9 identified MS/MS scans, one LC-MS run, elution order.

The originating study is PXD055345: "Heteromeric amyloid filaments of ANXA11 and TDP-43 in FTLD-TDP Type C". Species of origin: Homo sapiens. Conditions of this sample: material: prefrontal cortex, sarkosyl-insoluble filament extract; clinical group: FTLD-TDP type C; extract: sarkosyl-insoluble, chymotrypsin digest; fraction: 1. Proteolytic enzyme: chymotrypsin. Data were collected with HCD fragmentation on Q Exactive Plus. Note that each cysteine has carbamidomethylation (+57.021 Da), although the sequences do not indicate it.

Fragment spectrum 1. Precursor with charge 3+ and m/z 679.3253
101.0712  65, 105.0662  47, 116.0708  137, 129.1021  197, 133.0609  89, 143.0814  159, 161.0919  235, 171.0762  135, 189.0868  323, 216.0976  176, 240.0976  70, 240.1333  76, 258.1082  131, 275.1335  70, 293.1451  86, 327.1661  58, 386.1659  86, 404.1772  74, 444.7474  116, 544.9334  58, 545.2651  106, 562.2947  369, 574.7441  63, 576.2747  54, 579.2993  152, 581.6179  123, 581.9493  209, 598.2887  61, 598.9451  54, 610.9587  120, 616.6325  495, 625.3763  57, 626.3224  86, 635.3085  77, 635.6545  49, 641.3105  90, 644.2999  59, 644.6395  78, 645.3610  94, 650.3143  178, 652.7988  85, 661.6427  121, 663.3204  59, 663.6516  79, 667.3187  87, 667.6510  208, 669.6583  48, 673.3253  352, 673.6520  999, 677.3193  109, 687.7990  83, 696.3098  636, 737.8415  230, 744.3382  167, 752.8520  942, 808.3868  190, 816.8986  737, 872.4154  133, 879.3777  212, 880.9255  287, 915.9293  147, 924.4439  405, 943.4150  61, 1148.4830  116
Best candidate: STSQKISRPGDSDDSRSVN
Chance of being right: 0.99
Calculated monoisotopic mass: 2034.9566 Da
Annotation:
mz,ion
101.0712,Q immonium
133.0609,y1
161.0919,a2
171.0762,b2-H2O
189.0868,b2
216.0976,SQ internal
258.1082,b3-H2O
386.1659,b4-H2O
404.1772,b4
444.7474,b8 2+
545.2651,y5-NH3
562.2947,y5
574.7441,y11 2+
579.2993,b11 2+
616.6325,y17 3+
645.3610,b6
650.3143,y18 3+
652.7988,y12 2+
673.3253,prec-H2O 3+
673.6520,prec-NH3 3+
677.3193,y6
687.7990,y13-NH3 2+
696.3098,y13 2+
737.8415,b14 2+
744.3382,y14-NH3 2+
752.8520,y14 2+
808.3868,y15-NH3 2+
816.8986,y15 2+
872.4154,y16-NH3 2+
879.3777,y8
880.9255,y16 2+
915.9293,y17-NH3 2+
924.4439,y17 2+
1148.4830,y11

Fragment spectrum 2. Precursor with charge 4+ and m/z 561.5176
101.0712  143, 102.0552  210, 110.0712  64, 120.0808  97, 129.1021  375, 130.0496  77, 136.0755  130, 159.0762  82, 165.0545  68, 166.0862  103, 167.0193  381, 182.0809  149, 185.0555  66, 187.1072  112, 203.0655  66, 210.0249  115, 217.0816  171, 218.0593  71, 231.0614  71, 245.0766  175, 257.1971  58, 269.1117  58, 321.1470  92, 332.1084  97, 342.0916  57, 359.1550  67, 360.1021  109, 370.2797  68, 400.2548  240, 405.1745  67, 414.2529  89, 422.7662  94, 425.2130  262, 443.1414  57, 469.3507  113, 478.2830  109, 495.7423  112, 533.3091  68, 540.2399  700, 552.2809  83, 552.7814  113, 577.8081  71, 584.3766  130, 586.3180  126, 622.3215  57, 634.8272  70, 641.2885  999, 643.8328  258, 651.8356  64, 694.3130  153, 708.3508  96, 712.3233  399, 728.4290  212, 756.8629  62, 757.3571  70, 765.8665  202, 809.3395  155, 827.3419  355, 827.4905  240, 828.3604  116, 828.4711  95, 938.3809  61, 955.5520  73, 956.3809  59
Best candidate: KKIVDSGVQTDDEDATDRSY selected as M+1
Chance of being right: 0.99
Calculated monoisotopic mass: 2241.0397 Da
Annotation:
mz,ion
101.0712,Q immonium
102.0552,E immonium
129.1021,b2 2+
136.0755,Y immonium
182.0809,y1
185.0555,DS-H2O internal
203.0655,DS internal
217.0816,TD internal
231.0614,DD internal
245.0766,DE internal
257.1971,b2
269.1117,y2
321.1470,y5 2+
332.1084,TDD internal
342.0916,DDE-H2O internal
359.1550,VDSG internal
360.1021,DDE internal
370.2797,b3
405.1745,y7-H2O 2+
414.2529,b8 2+
425.2130,y3
469.3507,b4
478.2830,b9 2+
540.2399,y4
577.8081,b11-NH3 2+
584.3766,b5
586.3180,b11 2+
634.8272,b12-H2O 2+
641.2885,y5
643.8328,b12 2+
694.3130,y6-H2O
708.3508,b13 2+
712.3233,y6
728.4290,b7
756.8629,b14-H2O 2+
757.3571,b14-NH3 2+
765.8665,b14 2+
809.3395,y7-H2O
827.3419,y7
827.4905,b8
938.3809,y8-H2O
955.5520,b9
956.3809,y8

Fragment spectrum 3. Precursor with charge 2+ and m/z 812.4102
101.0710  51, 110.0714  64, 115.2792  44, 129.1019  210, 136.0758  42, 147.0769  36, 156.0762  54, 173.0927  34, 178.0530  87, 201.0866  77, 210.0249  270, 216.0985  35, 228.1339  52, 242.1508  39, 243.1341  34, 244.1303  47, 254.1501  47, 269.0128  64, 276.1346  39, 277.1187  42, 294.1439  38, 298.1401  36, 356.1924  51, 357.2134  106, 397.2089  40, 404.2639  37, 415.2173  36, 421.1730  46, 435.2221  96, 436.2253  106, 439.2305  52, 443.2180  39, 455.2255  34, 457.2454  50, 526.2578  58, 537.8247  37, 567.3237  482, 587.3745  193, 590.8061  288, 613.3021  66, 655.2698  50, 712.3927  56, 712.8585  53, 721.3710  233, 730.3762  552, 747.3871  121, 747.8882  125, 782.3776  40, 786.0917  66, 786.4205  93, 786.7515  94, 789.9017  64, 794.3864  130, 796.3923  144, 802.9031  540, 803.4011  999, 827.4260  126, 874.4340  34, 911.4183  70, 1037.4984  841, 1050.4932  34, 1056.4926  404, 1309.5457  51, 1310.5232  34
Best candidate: EALELRDNDKTRY selected as M+1
Chance of being right: 0.99
Calculated monoisotopic mass: 1621.8060 Da
Annotation:
mz,ion
136.0758,Y immonium
173.0927,a2
201.0866,b2
243.1341,LE internal
244.1303,DK internal
439.2305,y3
567.3237,y4
590.8061,y9 2+
712.3927,b6
712.8585,b12-NH3 2+
721.3710,b12 2+
747.3871,y12 2+
747.8882,y12 2+ M+1
796.3923,y6
802.9031,prec-H2O 2+
803.4011,prec-NH3 2+
827.4260,b7
911.4183,y7
1050.4932,y8-NH3
1056.4926,b9

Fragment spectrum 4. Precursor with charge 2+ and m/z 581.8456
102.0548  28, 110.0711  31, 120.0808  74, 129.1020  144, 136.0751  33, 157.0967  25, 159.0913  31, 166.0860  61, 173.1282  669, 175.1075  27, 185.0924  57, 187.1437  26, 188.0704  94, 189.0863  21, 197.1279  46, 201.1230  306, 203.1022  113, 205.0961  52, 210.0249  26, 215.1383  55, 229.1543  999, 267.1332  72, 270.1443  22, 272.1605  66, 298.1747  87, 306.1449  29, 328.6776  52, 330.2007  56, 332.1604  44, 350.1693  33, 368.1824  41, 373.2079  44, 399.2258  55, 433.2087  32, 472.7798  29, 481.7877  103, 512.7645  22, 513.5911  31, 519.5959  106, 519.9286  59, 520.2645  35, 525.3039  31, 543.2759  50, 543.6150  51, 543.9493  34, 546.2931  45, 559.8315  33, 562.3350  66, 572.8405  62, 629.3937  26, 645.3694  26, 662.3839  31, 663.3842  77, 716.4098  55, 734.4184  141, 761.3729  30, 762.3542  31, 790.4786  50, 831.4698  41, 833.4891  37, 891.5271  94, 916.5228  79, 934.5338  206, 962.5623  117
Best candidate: SLATKKGFTPL
Chance of being right: 0.99
Calculated monoisotopic mass: 1161.6758 Da
Annotation:
mz,ion
120.0808,F immonium
173.1282,a2
201.1230,b2
205.0961,GF internal
229.1543,y2
272.1605,b3
306.1449,GFT internal
330.2007,y3
373.2079,b4
472.7798,y9-H2O 2+
481.7877,y9 2+
572.8405,prec-H2O 2+
629.3937,b6
645.3694,y6-NH3
662.3839,y6
790.4786,y7
833.4891,b8
891.5271,y8
916.5228,b9-H2O
934.5338,b9
962.5623,y9

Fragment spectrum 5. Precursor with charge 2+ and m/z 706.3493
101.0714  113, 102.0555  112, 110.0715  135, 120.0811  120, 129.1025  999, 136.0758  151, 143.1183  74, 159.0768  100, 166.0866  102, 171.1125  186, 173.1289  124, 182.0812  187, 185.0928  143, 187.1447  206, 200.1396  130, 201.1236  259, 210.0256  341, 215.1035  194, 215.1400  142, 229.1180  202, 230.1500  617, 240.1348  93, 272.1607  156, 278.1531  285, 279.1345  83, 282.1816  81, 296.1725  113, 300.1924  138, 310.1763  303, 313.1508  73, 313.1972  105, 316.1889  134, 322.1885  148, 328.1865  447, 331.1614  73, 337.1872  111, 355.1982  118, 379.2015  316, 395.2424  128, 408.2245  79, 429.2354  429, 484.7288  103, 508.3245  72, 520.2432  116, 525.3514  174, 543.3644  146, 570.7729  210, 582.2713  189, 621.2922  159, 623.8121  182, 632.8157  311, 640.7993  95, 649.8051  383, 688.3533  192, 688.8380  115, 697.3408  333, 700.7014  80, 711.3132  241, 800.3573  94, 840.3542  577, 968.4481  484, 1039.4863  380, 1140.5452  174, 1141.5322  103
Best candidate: LGTTAKEEMERF
Chance of being right: 0.99
Calculated monoisotopic mass: 1410.6813 Da
Annotation:
mz,ion
102.0555,E immonium
120.0811,F immonium
143.1183,a2
166.0866,y1
171.1125,b2
272.1607,b3
322.1885,y2
331.1614,GTTA internal
355.1982,b4-H2O
484.7288,y7 2+
520.2432,y8 2+
570.7729,y9 2+
582.2713,y4
621.2922,y10 2+
623.8121,b11 2+
640.7993,y11-H2O 2+
649.8051,y11 2+
697.3408,prec-H2O 2+
711.3132,y5
840.3542,y6
968.4481,y7
1039.4863,y8
1140.5452,y9

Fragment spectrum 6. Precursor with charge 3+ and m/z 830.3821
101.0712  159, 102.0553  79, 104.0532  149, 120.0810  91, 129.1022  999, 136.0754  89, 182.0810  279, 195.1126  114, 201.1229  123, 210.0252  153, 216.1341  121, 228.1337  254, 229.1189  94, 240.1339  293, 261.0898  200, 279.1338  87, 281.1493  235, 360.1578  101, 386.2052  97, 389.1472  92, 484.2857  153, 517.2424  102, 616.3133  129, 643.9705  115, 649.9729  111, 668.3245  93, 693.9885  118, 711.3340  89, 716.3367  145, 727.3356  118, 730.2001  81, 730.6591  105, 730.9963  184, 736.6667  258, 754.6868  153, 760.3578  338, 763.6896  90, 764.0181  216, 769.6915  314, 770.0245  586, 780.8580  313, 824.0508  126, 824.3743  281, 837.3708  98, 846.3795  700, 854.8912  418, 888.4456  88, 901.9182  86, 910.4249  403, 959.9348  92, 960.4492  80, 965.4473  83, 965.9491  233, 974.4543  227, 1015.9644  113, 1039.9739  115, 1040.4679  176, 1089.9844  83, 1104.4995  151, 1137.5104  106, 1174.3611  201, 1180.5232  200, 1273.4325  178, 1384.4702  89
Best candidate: KSNGALSTEEREEEMKQMEVY selected as M+1
Chance of being right: 0.99
Calculated monoisotopic mass: 2487.1258 Da
Annotation:
mz,ion
101.0712,Q immonium
102.0553,E immonium
104.0532,M immonium
136.0754,Y immonium
182.0810,y1
216.1341,b2
281.1493,y2
360.1578,MEV internal
389.1472,QME internal
517.2424,EMKQ internal
716.3367,b13 2+
727.3356,y11-H2O 2+
780.8580,b14 2+
824.0508,prec-H2O 3+
824.3743,prec-NH3 3+
837.3708,b15-H2O 2+
846.3795,b15 2+
888.4456,b9
901.9182,b16-NH3 2+
910.4249,b16 2+
965.4473,b17-H2O 2+
965.9491,b17-NH3 2+
974.4543,b17 2+
1015.9644,y16 2+
1039.9739,b18 2+
1040.4679,b18 2+ M+1
1104.4995,b19 2+
1180.5232,y20 2+

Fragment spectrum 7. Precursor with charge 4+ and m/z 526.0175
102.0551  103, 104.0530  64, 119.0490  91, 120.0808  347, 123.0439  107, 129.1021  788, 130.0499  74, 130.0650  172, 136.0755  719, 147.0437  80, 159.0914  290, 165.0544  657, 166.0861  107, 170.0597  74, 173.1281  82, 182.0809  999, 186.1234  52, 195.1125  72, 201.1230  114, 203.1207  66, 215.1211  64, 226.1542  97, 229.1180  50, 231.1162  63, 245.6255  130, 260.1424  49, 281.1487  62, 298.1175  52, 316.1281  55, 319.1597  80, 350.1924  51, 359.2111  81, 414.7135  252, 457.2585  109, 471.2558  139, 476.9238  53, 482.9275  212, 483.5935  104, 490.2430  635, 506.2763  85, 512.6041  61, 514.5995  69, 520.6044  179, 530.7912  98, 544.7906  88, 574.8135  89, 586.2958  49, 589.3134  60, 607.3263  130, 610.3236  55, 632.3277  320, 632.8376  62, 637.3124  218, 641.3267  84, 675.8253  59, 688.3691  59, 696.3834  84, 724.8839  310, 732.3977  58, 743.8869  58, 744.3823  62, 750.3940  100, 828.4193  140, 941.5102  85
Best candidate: KMVFTPKDGSGVKEWEVY selected as M+1
Chance of being right: 0.90
Calculated monoisotopic mass: 2099.0398 Da
Annotation:
mz,ion
102.0551,E immonium
104.0530,M immonium
120.0808,F immonium
136.0755,Y immonium
159.0914,W immonium
182.0809,y1
260.1424,b2
281.1487,y2
359.2111,b3
506.2763,b4
589.3134,b5-H2O
607.3263,b5
688.3691,b13 2+
743.8869,b14-H2O 2+
744.3823,b14-NH3 2+

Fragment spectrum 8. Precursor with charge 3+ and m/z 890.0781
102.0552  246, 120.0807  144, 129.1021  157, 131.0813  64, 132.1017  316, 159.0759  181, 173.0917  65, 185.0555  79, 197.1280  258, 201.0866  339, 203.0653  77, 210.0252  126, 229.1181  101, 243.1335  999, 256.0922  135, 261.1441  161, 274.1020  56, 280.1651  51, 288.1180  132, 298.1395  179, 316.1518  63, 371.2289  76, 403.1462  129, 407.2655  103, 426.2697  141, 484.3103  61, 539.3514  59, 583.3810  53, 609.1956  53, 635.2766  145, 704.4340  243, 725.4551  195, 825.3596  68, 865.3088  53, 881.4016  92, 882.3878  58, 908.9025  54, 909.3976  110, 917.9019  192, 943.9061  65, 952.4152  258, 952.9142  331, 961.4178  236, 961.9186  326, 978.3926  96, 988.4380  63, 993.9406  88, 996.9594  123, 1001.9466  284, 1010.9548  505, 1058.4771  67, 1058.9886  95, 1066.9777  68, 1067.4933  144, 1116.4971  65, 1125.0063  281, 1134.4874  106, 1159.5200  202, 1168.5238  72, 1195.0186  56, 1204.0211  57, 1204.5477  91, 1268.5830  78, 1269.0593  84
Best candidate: ADFCDQQLRKEEENASVIDSAEL selected as M+1
Chance of being right: 0.99
Calculated monoisotopic mass: 2666.2130 Da
Annotation:
mz,ion
102.0552,E immonium
120.0807,F immonium
132.1017,y1
159.0759,a2
173.0917,AE-CO internal
185.0555,DS-H2O internal
201.0866,AE internal
203.0653,DS internal
229.1181,ID internal
243.1335,y2-H2O
256.0922,DSA-H2O internal
261.1441,y2
274.1020,DSA internal
288.1180,SAE internal
298.1395,IDS-H2O internal
316.1518,IDS internal
371.2289,ASVI internal
403.1462,DSAE internal
609.1956,b5
825.3596,b13 2+
865.3088,b7
882.3878,b14 2+
908.9025,b15-H2O 2+
909.3976,b15-NH3 2+
917.9019,b15 2+
952.4152,b16-H2O 2+
952.9142,b16-NH3 2+
961.4178,b16 2+
961.9186,b16 2+ M+1
978.3926,b8
1001.9466,b17-H2O 2+
1010.9548,b17 2+
1058.4771,b18-H2O 2+
1058.9886,b18-NH3 2+
1067.4933,b18 2+
1116.4971,b9-H2O
1125.0063,b19 2+
1134.4874,b9
1159.5200,b20-H2O 2+
1168.5238,b20 2+
1195.0186,b21-H2O 2+

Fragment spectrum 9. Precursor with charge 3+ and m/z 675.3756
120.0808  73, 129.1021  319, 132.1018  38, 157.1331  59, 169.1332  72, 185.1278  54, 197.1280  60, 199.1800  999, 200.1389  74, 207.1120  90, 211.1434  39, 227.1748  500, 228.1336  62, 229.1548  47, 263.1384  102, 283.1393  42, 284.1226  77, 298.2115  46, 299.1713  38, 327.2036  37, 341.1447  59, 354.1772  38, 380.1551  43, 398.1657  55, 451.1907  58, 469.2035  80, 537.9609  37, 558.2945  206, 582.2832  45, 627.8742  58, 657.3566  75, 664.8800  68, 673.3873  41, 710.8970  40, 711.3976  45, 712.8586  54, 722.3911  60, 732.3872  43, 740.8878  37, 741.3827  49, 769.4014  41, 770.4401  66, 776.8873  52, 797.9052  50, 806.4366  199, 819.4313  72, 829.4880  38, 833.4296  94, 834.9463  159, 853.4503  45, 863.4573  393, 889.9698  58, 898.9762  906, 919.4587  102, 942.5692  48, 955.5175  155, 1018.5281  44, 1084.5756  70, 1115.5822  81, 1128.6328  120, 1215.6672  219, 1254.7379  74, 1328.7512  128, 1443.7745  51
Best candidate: ILAGGPADLSGELRKGDQIL selected as M+1
Chance of being right: 0.99
Calculated monoisotopic mass: 2022.1110 Da
Annotation:
mz,ion
132.1018,y1
157.1331,LA-CO internal
185.1278,LA internal
199.1800,a2
227.1748,b2
283.1393,AGGP internal
284.1226,PAD internal
298.2115,b3
299.1713,LAGG internal
341.1447,GPAD internal
664.8800,y12 2+
673.3873,y6
722.3911,y13 2+
806.4366,y15 2+
829.4880,y7
834.9463,y16 2+
863.4573,y17 2+
889.9698,b18 2+
898.9762,y18 2+
942.5692,y8
955.5175,y19 2+
1128.6328,y10
1215.6672,y11
1328.7512,y12
1443.7745,y13